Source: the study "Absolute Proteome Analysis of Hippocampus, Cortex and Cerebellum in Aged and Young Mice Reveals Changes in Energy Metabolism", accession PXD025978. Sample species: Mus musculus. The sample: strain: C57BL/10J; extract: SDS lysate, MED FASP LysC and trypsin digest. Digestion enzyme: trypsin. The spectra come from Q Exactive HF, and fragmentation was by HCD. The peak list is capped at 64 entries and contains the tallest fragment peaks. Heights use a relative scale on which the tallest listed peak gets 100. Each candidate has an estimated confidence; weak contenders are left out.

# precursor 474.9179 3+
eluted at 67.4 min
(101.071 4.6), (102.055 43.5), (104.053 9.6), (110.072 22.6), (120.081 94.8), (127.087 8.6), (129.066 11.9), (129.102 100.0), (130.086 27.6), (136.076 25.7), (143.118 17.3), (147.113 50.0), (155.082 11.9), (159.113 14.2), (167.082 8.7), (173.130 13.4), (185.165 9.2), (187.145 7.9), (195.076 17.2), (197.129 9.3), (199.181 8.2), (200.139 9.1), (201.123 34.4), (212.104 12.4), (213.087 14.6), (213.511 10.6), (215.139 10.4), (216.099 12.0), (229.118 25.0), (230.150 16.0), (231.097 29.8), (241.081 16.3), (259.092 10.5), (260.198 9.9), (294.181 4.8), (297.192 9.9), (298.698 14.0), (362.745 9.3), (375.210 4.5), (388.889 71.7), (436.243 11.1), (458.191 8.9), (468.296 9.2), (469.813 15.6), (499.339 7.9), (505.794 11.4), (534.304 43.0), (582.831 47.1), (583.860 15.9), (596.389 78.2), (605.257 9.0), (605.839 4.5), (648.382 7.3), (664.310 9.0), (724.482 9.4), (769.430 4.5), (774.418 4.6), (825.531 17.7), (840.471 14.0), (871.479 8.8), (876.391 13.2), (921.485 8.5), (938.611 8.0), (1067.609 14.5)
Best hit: EEPGGLATRFAFK - very strong
PTMs: none | Elemental formula: C65H99N17O19 | Mass error: +1.1 ppm | Matched intensity: 49% | Backbone bonds with an ion: 7 of 12 | Protein: RasGAP-activating-like protein 1 (Rasal1, Q9Z268) | Position in protein: 577-589 | Neutral mass: 1421.732 Da
Peak assignments:
147.113 → y1 +K
294.181 → y2 +F
769.430 → y6
840.471 → y7 +A
505.794 → y9++ +GL
1067.609 → y10 +G
534.304 → y10++
582.831 → y11++ +P
388.889 → y11+++
259.092 → b2 +EE
129.102 → y1-H2O
130.086 → y1-NH3
241.081 → b2-H2O
102.055 → a1
231.097 → a2
212.104 → int(PGG)
120.081 → immonium F
Likely also present: VEDNFEDIITKPPVRK/4 at m/z 475.76, with b2 229.118, b4 458.191, y4 499.339, y5 596.389, b5 605.257, y6 724.482, y7 825.531, y8 938.611